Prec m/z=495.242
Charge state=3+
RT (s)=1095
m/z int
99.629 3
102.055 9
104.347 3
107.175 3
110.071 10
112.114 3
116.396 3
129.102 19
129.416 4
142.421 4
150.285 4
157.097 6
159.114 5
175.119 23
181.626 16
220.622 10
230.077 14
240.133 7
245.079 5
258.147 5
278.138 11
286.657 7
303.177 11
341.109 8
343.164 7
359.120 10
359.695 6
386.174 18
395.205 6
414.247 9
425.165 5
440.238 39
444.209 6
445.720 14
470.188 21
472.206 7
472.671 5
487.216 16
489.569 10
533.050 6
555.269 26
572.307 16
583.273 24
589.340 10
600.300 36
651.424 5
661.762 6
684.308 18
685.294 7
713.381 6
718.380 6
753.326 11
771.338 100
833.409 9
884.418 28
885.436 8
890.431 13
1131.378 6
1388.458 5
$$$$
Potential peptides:
1) KEDNIISEDHQR: 99%
PTMs: none
Calculated mass: 1482.7063 Da
Intensity explained: 70%
Termini: one end was not made by the enzyme
Order taken from the database: K1-E2, D3-N4
Labelled peaks:
102.055 imm. E
110.071 imm. H
175.119 y1
220.622 y3^2+
230.077 internal DN
240.133 b2-H2O
245.079 internal ED
258.147 b2
278.138 y4^2+
303.177 y2
341.109 internal EDN-H2O
343.164 internal DNI
359.120 internal EDN
386.174 y6^2+
440.238 y3
470.188 b4-NH3
472.206 internal EDNI
487.216 b4
489.569 parent-NH3^3+
555.269 y4
572.307 a5
583.273 b5-NH3
600.300 b5
684.308 y5
713.381 b6
753.326 y6-H2O
771.338 y6
884.418 y7

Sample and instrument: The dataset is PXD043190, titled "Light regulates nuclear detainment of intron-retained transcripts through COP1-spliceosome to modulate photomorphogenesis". Sample: Arabidopsis thaliana. The sample: genotype: DCS1 overexpression (YFP tag); treatment: immunoprecipitation bait DCS1 (YFP tag). Enzyme: trypsin. The peptide ions were fragmented by HCD; the mass spectrometer was Orbitrap Fusion.